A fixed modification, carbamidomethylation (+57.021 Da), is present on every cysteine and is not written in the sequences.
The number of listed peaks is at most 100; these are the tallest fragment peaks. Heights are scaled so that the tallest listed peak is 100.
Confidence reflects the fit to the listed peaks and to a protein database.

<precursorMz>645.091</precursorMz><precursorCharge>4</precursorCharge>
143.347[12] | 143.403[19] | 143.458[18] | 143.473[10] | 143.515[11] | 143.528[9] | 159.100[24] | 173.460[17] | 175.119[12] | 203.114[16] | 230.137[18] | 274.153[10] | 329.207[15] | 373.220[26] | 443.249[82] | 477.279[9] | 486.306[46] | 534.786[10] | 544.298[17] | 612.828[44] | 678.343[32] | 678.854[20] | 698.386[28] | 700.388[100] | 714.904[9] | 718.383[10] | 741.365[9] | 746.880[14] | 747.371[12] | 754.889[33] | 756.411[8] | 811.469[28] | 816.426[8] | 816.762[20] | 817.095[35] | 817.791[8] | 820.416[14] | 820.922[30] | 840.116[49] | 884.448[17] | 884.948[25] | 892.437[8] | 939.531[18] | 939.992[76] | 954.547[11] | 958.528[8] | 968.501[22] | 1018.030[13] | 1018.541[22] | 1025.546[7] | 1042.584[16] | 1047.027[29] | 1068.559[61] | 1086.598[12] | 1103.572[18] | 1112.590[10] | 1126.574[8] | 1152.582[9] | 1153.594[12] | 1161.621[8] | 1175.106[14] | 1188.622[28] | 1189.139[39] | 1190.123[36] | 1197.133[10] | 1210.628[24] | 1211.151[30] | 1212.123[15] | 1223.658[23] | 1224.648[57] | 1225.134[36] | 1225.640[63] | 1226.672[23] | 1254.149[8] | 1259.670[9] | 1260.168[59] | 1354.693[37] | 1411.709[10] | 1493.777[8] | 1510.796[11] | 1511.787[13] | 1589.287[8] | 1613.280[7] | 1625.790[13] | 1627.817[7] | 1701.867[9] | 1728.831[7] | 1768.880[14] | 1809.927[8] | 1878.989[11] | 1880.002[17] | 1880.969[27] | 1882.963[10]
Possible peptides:
#1 NAAVIDPLQFHMGVDRPGVTNVAR (99%)
Monoisotopic mass: 2576.3282 Da; Share of listed intensity explained: 61%; Bonds covered: 21 of 23; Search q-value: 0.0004; From protein: Ribosomal protein S6 kinase alpha-5 (Rps6ka5, Q8C050); Taxon: Mus musculus; Stretches of unproven order: D6-P7, R16-P17
Interpreted peaks: 159.100 = z1; 175.119 = y1; 203.114 = c2; 230.137 = z2; 274.153 = c3; 329.207 = z3; 373.220 = c4; 443.249 = z4; 477.279 = z9(2+); 486.306 = c5; 534.786 = z10(2+); 544.298 = z5; 612.828 = z12(2+); 678.343 = z13(2+); 698.386 = c7; 700.388 = z7; 746.880 = z14(2+); 811.469 = c8; 816.426 = z23(3+); 816.762 = z23(3+) iso1; 817.095 = z23(3+) iso2; 820.416 = z15(2+); 884.448 = z16(2+); 884.948 = z16(2+) iso1; 939.531 = c9; 939.992 = c17(2+); 954.547 = z9+H; 968.501 = c18(2+); 1018.030 = c19(2+); 1018.541 = c19(2+) iso1; 1047.027 = z19(2+); 1068.559 = z10; 1086.598 = c10; 1103.572 = z20(2+); 1175.106 = c22(2+); 1188.622 = z22(2+); 1210.628 = c23(2+); 1223.658 = c11; 1224.648 = z12; 1354.693 = c12; 1411.709 = c13; 1510.796 = c14; 1511.787 = c14 iso1; 1625.790 = c15; 1878.989 = c17; 1880.002 = c17 iso1; 1880.969 = z17

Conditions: The sample was sourced from Mus musculus. Recorded for this sample: run type: fraction series; strain: C57BL/6; material: cerebellum; extract: synaptosome fraction; treatment: DSSO cross-linking; fraction: SCX fraction 17. enzyme=trypsin. Data were collected with ETD fragmentation on LTQ Orbitrap Elite.